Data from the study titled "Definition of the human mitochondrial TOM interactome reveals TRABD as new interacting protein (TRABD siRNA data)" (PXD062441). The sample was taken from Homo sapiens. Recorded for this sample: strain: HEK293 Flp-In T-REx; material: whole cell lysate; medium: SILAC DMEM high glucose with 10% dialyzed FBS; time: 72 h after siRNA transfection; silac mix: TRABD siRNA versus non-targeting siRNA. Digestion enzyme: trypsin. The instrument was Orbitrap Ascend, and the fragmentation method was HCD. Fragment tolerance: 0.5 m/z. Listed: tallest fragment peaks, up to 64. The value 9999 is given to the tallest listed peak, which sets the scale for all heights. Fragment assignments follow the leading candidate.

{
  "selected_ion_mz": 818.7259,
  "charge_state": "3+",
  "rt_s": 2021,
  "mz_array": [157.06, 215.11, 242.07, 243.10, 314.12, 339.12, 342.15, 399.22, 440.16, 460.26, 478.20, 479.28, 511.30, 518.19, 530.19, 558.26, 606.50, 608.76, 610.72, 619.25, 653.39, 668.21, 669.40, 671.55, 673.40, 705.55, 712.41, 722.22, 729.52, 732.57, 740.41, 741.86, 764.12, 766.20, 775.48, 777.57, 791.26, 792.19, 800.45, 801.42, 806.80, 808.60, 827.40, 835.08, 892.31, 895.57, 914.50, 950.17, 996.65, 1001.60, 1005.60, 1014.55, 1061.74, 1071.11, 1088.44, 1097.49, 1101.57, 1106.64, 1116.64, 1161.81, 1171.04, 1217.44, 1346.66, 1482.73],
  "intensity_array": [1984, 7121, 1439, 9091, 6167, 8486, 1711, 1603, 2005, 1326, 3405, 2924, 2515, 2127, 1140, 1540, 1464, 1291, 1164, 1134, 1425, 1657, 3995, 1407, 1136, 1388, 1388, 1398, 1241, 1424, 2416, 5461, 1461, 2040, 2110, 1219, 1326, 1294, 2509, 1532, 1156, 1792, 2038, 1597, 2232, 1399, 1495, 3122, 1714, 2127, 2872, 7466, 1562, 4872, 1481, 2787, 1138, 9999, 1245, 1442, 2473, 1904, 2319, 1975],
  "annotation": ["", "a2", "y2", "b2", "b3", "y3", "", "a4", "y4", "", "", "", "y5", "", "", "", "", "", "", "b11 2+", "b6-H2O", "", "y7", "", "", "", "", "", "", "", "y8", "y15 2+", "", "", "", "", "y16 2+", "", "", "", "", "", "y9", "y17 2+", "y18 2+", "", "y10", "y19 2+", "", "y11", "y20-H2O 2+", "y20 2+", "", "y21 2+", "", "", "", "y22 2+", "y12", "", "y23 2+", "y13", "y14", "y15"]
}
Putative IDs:
1. LEAIEDDSVK(+8)ETDSSSASAATPSK(+8) [almost certain]
Mods: a heavy SILAC label on K10 and a heavy SILAC label on K24
Monoisotopic mass: 2453.1628 Da
Precursor error: -2.8 ppm
Taxon: Homo sapiens
Neutral mass: 2453.156 Da
Order not shown by the fragments: S18-A19, S23-K24